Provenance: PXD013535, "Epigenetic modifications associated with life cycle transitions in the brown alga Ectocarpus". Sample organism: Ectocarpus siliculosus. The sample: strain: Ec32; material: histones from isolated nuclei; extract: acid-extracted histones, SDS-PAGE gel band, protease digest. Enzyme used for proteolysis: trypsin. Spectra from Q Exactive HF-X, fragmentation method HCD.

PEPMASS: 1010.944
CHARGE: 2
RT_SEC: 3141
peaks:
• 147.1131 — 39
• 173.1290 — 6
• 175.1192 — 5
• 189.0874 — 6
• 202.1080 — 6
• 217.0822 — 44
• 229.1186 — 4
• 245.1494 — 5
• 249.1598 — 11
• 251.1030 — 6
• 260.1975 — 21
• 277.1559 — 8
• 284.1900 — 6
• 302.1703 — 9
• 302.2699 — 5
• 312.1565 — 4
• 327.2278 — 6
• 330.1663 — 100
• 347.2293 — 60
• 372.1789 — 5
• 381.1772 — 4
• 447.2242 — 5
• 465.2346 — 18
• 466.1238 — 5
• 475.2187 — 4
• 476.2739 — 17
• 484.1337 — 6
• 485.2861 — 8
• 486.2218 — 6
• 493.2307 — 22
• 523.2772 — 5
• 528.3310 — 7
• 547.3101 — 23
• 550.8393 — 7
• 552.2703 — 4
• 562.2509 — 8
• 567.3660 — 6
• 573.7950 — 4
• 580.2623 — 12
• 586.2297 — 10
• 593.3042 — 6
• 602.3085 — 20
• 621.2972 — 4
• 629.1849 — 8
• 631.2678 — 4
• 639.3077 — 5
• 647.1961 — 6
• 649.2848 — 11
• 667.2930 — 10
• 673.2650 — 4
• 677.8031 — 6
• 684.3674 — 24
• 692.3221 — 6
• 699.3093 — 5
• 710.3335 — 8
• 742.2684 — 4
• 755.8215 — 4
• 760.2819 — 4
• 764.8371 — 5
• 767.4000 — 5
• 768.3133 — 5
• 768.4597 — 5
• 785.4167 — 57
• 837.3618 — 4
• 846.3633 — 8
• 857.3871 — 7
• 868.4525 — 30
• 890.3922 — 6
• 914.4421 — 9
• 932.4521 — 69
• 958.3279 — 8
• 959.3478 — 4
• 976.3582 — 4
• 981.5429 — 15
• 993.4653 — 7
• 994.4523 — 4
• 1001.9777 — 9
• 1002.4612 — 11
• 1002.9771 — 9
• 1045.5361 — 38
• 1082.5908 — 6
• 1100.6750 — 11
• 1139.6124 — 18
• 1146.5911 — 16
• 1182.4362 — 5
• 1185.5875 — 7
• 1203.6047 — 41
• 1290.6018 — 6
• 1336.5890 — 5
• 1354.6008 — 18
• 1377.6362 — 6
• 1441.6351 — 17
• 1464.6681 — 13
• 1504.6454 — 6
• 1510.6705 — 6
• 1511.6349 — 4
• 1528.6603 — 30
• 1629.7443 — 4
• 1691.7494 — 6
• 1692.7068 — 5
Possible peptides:
1) TDLYSSC[Trioxidation]GTLM[Oxidation]THAESIK (confidence 0.90)
Modified residues: trioxidation on C7 and oxidation on M11; Theoretical neutral mass: 2019.8765 Da; Explained intensity: 77%; Backbone bonds with an ion: 16 of 17; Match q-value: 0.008; Protein match: glycerophosphodiester phosphodiesterase (Esi_0132_0008, D8LEK2); Observed mass: 2019.873 Da; Order not shown by the fragments: T1-D2
Fragment annotation:
147.1131 y1
189.0874 a2
217.0822 b2
229.1186 internal-DL
249.1598 internal-LY-CO
251.1030 internal-YS
260.1975 y2
277.1559 internal-LY
302.1703 a3
312.1565 b3-H2O
330.1663 b3
347.2293 y3
465.2346 a4
475.2187 b4-H2O
476.2739 y4
493.2307 b4
523.2772 y9 2+
547.3101 y5
552.2703 a5
562.2509 b5-H2O
573.7950 y10 2+
580.2623 b5
593.3042 y11-H2O 2+
602.3085 y11 2+
649.2848 b6-H2O
667.2930 b6
677.8031 y12 2+
684.3674 y6
764.8371 y14 2+
767.4000 y7-H2O
785.4167 y7
837.3618 y15-H2O 2+
846.3633 y15 2+
868.4525 y8-CH4SO
914.4421 y8-H2O
932.4521 y8
976.3582 b9
981.5429 y9-CH4SO
1045.5361 y9
1082.5908 y10-CH4SO
1139.6124 y11-CH4SO
1146.5911 y10
1185.5875 y11-H2O
1203.6047 y11
1290.6018 y12-CH4SO
1336.5890 y12-H2O
1354.6008 y12
1377.6362 y13-CH4SO
1441.6351 y13
1464.6681 y14-CH4SO
1511.6349 y14-NH3
1528.6603 y14